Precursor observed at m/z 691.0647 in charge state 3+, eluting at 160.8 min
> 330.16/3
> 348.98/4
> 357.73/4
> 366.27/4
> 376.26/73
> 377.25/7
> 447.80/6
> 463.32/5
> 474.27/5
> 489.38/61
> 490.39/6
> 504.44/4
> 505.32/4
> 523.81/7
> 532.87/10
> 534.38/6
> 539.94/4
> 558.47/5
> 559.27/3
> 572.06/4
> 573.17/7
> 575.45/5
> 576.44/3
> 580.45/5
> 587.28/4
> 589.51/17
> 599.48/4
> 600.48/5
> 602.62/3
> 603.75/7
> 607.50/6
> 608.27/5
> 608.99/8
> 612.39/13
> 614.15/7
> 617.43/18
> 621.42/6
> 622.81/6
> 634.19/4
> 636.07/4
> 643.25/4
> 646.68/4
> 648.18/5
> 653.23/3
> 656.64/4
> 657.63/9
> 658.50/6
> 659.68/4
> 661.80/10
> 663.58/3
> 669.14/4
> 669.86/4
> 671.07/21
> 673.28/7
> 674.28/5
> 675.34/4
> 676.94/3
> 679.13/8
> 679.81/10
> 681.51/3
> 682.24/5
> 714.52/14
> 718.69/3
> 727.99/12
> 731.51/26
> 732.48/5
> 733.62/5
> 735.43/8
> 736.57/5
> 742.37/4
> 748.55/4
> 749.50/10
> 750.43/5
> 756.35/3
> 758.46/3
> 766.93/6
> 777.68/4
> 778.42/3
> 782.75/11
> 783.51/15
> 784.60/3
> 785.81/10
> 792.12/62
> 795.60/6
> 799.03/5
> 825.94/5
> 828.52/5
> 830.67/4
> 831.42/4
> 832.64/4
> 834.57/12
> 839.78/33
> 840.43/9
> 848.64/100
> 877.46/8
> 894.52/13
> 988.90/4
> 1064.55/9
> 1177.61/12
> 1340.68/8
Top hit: TLGHNLLVSELYNQLK[TMT6plex] 0.99
Chemical formula: C91[13C]4H156N23[15N]O27; Precursor error: +2.2 ppm; Matched intensity: 55%; Backbone bonds with an ion: 9 of 15; Protein match: Cullin-4A (CUL4A, Q13619); Position in protein: 709-724; Protein's organism: Homo sapiens; Precursor neutral mass: 2070.172 Da; Stretches of unproven order: L2-L7, S9-E10
Labelled peaks:
b15++	848.64
y1	376.26
b14++	792.12
y2	489.38
y4	731.51
b12++	671.07
y3	617.43
b11++	589.51
y4-NH3	714.52
y5	894.52
y8++	612.39
b13++	727.99
b11	1177.61
y9++ or b12-H2O++	661.80
b7	749.50
b10++	532.87
b10	1064.55
y15+++	657.63
y5-NH3	877.46
b12	1340.68
y1 M+1	377.25
y2 M+1	490.39
b7 M+1	750.43

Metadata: The sample was obtained from Homo sapiens. Sample conditions: run type: fraction series; strain: Jurkat; material: cells; health: T-cell acute lymphoblastic leukemia cell line; time: 4 hours; tmt channels: vehicle (DMSO) x3, ALV1 1 µM, ALV2 1 µM; fraction: 2. Protease: trypsin. Instrument: Orbitrap Fusion Lumos (fragmentation by CID). Fragment masses are of low resolution, good to about 0.5 m/z.